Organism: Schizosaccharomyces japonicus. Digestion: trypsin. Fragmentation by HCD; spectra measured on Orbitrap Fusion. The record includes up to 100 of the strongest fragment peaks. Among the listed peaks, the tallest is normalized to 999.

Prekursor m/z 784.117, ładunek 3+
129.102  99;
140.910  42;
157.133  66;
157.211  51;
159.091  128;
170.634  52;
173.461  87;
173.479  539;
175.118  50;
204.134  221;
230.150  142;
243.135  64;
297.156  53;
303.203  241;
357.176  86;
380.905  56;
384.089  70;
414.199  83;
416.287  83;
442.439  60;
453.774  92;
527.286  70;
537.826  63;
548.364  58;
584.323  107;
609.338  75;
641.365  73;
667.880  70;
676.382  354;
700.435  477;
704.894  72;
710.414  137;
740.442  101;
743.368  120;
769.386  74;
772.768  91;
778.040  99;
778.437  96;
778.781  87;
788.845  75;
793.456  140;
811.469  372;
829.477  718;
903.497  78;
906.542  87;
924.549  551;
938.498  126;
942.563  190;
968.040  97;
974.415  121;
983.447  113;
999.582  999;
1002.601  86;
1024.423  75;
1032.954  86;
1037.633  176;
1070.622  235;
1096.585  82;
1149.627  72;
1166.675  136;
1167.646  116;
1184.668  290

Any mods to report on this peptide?
No reportable modification.

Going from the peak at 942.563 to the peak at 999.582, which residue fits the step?
The spacing of 57.019 matches glycine (G), whose residue mass is 57.021.

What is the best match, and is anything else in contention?
AITKPAQTILENAGLEGNLIVGK
Confidence: 0.99
Lower-ranked matches: none in contention

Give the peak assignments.
y2 204.13 | y3 303.20 | y4 416.29 | y7 700.44 | y8 829.48 | y9 942.56 | y10 999.58 | y11 1070.62 | y12 1184.67 | b7 710.41 | b8 811.47 | b9 924.55 | b10 1037.63 | b11 1166.68 | b13 2+ 676.38 | b14 2+ 704.89 | b19 2+ 968.04 | y1-H2O 129.10 | y12-NH3 1167.65 | y12-NH3 2+ 584.32 | b8-H2O 793.46 | b9-H2O 906.54 | b9-H2O 2+ 453.77 | a2 157.13 | precursor-NH3 3+ 778.44 | internal TK 230.15 | internal LE 243.14 | internal PAQ 297.16 | internal LEN 357.18 | internal LEGN 414.20

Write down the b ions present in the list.
b7, b8, b9, b10, b11, b13, b14 and b19.